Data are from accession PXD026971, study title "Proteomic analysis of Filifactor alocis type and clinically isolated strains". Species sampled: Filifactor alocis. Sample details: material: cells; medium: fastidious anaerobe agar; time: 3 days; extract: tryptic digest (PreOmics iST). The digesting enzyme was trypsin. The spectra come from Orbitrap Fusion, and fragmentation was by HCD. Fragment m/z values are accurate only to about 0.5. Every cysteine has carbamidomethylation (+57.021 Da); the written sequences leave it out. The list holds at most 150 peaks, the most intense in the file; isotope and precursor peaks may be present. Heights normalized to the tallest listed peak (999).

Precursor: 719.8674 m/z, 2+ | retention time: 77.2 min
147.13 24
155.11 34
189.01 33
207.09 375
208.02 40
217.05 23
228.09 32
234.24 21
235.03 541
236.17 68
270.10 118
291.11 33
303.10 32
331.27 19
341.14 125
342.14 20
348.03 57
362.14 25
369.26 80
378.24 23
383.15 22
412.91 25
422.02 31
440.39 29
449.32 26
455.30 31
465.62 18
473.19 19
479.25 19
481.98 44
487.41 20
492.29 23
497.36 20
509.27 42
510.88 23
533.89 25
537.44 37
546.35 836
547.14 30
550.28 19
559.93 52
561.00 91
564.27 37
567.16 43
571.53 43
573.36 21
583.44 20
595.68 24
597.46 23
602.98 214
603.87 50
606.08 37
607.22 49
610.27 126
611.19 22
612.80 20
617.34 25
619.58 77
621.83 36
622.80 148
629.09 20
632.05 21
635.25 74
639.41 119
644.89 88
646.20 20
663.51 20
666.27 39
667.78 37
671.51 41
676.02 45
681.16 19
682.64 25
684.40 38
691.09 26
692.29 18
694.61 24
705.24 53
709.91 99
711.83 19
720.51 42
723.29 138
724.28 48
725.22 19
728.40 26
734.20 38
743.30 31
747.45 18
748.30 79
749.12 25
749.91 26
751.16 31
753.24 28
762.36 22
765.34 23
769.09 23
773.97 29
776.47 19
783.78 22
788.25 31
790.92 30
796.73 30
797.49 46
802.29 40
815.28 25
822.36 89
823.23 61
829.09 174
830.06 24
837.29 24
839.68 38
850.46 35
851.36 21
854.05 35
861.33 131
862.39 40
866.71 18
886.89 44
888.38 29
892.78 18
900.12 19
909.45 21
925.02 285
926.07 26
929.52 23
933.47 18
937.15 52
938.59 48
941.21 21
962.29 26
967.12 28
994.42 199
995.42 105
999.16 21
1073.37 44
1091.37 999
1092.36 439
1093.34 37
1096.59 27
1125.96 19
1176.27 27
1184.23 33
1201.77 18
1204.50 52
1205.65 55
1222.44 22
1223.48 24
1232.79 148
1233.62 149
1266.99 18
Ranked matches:
1. AYLPGDVLTSMSGK | 0.99
Modified residues: none
Precursor mass error: +2.0 ppm
Cleavages seen: 8 of 13
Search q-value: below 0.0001
From protein: Probable cytosol aminopeptidase (pepA, D6GTC0)
Position in protein: 314-327
Residues the ladder does not order: A1-Y2, G5-D6, T9-M11, S12-G13
Annotated peaks:
  147.13 y1
  291.11 y3
  610.27 y6
  723.29 y7
  822.36 y8
  994.42 y10
  1091.37 y11
  546.35 y11(2+)
  1204.50 y12
  602.98 y12(2+)
  235.03 b2
  348.03 b3
  217.05 b2-18
  207.09 a2
  611.19 y6 iso1
  724.28 y7 iso1
  823.23 y8 iso1
  995.42 y10 iso1
  1092.36 y11 iso1